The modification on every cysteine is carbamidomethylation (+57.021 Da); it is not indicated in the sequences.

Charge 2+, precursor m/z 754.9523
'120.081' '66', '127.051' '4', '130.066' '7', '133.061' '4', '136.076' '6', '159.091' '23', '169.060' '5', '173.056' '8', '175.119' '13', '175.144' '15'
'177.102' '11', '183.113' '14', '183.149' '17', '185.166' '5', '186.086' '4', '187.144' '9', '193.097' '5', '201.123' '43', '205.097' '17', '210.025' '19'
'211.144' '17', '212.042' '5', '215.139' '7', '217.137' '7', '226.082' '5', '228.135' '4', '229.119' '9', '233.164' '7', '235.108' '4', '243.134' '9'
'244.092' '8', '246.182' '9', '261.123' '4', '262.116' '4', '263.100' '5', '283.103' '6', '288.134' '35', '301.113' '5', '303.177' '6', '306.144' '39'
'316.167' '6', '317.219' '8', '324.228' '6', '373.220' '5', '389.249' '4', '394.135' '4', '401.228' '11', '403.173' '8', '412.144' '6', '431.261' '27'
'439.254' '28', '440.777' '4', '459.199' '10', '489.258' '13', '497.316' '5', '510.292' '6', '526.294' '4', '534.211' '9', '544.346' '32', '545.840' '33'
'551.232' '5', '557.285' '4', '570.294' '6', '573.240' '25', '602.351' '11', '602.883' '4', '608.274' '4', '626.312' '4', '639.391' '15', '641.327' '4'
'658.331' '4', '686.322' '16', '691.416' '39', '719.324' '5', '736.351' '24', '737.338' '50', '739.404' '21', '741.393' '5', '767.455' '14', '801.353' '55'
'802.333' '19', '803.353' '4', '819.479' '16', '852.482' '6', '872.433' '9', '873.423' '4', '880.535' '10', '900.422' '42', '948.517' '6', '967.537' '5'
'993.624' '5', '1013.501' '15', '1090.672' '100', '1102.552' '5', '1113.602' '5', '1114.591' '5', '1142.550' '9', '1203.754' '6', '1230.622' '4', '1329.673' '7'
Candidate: GFTLPLLQHLITR, 0.99
Molecular formula: C71H117N19O17 | Calculated monoisotopic mass: 1507.8875 Da | Share of listed intensity explained: 29% | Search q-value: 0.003 | Taxon: Escherichia coli | Observed mass: 1507.890 Da | Peptide ends: one end was not made by the enzyme | Residues the ladder does not order: G1-F2, H9-L10, I11-T12
Explained peaks: 175.119 y1, 389.249 y3, 639.391 y5, 767.455 y6, 880.535 y7, 440.777 y7^2, 993.624 y8, 497.316 y8^2, 1090.672 y9, 545.840 y9^2, 1203.754 y10, 205.097 b2, 306.144 b3, 288.134 b3-H2O, 177.102 a2, 324.228 internal-LPL, 120.081 imm(F)

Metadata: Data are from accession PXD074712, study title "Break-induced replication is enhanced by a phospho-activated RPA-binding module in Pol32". Species listed for the study: Escherichia coli and Saccharomyces cerevisiae. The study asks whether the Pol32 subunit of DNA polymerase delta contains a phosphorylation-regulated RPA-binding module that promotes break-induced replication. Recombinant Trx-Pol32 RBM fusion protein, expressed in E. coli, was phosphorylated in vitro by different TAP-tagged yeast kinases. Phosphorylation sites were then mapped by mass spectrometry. Conditions of this sample: material: recombinant Trx-Pol32 RBM (aa 248-264) fusion protein expressed in E. coli; treatment: in vitro kinase reaction with TAP-tagged Cdc7. The enzyme used for digestion was trypsin. The mass spectrometer used was Orbitrap Exploris 480, with HCD as the fragmentation method.